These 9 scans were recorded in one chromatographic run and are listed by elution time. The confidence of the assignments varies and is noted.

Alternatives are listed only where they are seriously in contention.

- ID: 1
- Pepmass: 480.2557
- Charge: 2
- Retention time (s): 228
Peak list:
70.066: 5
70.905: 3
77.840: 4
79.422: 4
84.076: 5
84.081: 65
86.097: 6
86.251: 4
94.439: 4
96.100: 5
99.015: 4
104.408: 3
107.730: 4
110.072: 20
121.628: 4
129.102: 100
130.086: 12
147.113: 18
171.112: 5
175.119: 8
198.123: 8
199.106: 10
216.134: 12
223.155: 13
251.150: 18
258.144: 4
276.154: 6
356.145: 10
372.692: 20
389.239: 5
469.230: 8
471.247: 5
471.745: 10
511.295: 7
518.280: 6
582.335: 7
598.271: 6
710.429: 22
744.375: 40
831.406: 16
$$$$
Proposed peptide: KSPEEIEK, 99%
Modifications: none | Chemical formula: C41H70N10O16 | Bond coverage: 6 of 7 | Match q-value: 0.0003 | Source protein: PCI domain-containing protein (ASPBRDRAFT_114670, A0A1L9V2S8) | Location: 211-218
Assigned peaks: 70.066: Imm-P | 84.081: Imm-K-NH3 | 86.097: Imm-L/I | 129.102: y1-H2O+ | 130.086: y1-NH3+ | 147.113: y1+ | 198.123: b2-H2O+ | 199.106: b2-NH3+ | 216.134: b2+ | 258.144: y2-H2O+ | 276.154: y2+ | 356.145: internal PEE | 372.692: y6++ | 389.239: y3+ | 469.230: internal PEEI | 471.247: precursor-H2O++ | 471.745: precursor-NH3++ | 518.280: y4+ | 598.271: internal PEEIE | 744.375: y6+ | 831.406: y7+

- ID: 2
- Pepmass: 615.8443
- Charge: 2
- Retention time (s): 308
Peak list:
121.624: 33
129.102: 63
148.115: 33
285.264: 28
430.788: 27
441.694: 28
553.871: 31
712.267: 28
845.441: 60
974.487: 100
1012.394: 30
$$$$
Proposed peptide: KKEAATDALQR, 60%
Assigned peaks: 845.441: y8+ | 974.487: y9+

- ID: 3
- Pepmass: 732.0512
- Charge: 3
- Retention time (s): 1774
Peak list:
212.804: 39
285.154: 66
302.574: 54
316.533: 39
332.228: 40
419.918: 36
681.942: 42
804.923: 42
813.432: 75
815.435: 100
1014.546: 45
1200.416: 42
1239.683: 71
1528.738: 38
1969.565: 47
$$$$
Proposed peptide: QGVAAAAPMGTPGAAKPGAISSQR, 60%
Assigned peaks: 285.154: b3+ | 804.923: y17-NH3++ | 813.432: y17++ | 815.435: y8+ | 1239.683: y13+

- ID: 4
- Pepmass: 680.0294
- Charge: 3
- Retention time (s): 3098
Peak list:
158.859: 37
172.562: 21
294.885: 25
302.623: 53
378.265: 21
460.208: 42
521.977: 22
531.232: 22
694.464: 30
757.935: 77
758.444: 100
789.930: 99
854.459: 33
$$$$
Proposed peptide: DSKEPFRPHWPM(+15.99)IILR, 60%
Assigned peaks: 460.208: b4+ | 694.464: y6-CH4SO+ | 758.444: y6+ | 789.930: y12++ | 854.459: y13++

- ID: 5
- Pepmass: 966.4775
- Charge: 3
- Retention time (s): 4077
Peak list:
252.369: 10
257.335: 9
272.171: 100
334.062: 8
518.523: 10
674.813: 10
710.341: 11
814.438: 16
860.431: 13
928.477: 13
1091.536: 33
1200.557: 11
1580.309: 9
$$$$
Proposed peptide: NSEPYRIPADGFATSTVYNGVSLADPR, 60%
Assigned peaks: 272.171: y2+ | 814.438: y8+ | 860.431: b7+ | 928.477: y9+ | 1091.536: y10+ | 1200.557: b11+

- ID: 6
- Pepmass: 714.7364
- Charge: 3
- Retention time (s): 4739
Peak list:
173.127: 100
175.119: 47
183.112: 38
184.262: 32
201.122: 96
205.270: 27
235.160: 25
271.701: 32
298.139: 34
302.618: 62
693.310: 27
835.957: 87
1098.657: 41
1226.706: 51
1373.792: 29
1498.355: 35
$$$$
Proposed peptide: TVVTAPAEFQGDVIALLNKR, 90%
Modifications: none | Chemical formula: C96H160N26O29 | Bond coverage: 6 of 19 | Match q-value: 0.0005 | Source protein: Elongation factor G, mitochondrial (MEF1, A0A1L9UHV7) | Location: 708-727
Assigned peaks: 173.127: a2+ | 175.119: y1+ | 183.112: b2-H2O+ | 201.122: b2+ | 298.139: internal PAE | 835.957: y15++ | 1098.657: y10+ | 1226.706: y11+ | 1373.792: y12+

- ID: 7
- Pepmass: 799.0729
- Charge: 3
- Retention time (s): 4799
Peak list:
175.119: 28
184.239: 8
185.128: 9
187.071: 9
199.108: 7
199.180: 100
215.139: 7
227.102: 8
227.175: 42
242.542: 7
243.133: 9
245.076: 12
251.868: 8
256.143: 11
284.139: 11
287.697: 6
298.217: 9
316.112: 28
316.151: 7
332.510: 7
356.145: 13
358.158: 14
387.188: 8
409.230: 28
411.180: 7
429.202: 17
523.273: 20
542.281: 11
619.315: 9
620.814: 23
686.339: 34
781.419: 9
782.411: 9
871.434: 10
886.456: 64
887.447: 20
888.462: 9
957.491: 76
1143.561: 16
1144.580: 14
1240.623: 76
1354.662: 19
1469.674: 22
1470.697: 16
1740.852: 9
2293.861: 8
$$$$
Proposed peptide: LIADEITGIDNPWASLYNPHR, 99%
Modifications: none | Chemical formula: C108H163N29O33 | Bond coverage: 12 of 20 | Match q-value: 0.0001 | Source protein: Rieske domain-containing protein (ASPBRDRAFT_43625, A0A1L9UKJ0) | Location: 393-413
Assigned peaks: 175.119: y1+ | 185.128: internal IA | 187.071: internal AD | 199.180: a2+ | 215.139: internal IT | 227.175: b2+ | 243.133: internal EI | 245.076: internal DE | 256.143: internal PW-CO | 284.139: internal PW | 316.112: internal ADE | 358.158: internal DEI | 387.188: internal TGID | 409.230: y3+ | 523.273: y4+ | 542.281: b5+ | 620.814: y10++ | 686.339: y5+ | 886.456: y7+ | 957.491: y8+ | 1143.561: y9+ | 1240.623: y10+ | 1354.662: y11+ | 1740.852: y15+

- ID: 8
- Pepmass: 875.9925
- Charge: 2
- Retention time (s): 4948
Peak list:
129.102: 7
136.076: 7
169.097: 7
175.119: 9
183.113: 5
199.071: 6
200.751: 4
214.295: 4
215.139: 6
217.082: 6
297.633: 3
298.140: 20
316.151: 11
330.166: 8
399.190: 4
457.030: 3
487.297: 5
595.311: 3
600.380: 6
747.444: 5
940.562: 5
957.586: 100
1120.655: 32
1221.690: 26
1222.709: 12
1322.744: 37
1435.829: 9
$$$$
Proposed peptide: VSEITTYPLFLQALR, 99%
Modifications: none | Chemical formula: C82H131N19O23 | Bond coverage: 9 of 14 | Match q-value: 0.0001 | Source protein: chitinase (ASPBRDRAFT_51278, A0A1L9UV98) | Location: 145-159
Assigned peaks: 136.076: Imm-Y | 169.097: b2-H2O+ | 175.119: y1+ | 199.071: internal SE-H2O | 215.139: internal IT | 217.082: internal SE | 298.140: b3-H2O+ | 316.151: b3+ | 330.166: internal SEI | 487.297: y4+ | 600.380: y5+ | 747.444: y6+ | 940.562: y8-NH3+ | 957.586: y8+ | 1120.655: y9+ | 1221.690: y10+ | 1322.744: y11+ | 1435.829: y12+

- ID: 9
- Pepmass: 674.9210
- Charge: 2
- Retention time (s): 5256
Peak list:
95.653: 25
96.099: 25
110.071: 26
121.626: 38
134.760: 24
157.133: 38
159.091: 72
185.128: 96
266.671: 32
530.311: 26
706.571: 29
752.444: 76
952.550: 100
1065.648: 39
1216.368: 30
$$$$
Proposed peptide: IAVLSLGFILFR, 90%
Modifications: none | Chemical formula: C67H109N15O14 | Bond coverage: 4 of 11 | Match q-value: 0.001 | Source protein: 26S proteasome regulatory subunit RPN2 (ASPBRDRAFT_605661, A0A1L9UHK3) | Location: 710-721
Assigned peaks: 157.133: a2+ | 185.128: b2+ | 752.444: y6+ | 952.550: y8+ | 1065.648: y9+

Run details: Derived from Aspergillus brasiliensis CBS 101740. Shotgun proteomics compared Aspergillus brasiliensis conidia exposed to a high-fluence pulsed-light treatment (xenon lamp) with untreated conidia, to assess molecular alterations such as oxidative damage. Four biological replicates per condition, label-free. The sample: strain: CBS 101740; material: conidia; treatment: untreated control; dose: 0 J/cm2. Cleaved with trypsin. The mass spectrometer was Q Exactive HF.